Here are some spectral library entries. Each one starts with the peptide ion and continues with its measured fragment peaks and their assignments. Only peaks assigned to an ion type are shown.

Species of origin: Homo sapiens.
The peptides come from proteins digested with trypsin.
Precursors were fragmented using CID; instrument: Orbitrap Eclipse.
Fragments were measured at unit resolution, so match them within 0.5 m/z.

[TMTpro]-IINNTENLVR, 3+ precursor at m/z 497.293
175.1:12 "y1"
274.2:15 "y2"
366.3:12 "y6 2+"
387.3:8 "y3"
418.3:32 "b1"
430.8:100 "b5 2+"
471.4:29 "y8-H2O 2+"
491.3:40 "parent-H2O 3+"
501.3:8 "y4"
531.3:29 "b2"
608.9:36 "b8 2+"
630.3:61 "y5"
631.4:15 "y5 iso1"
645.4:20 "b3"
658.4:30 "b9 2+"
731.4:13 "y6"
759.4:16 "b4"
760.4:6 "b4 iso1"
ID confidence: 99%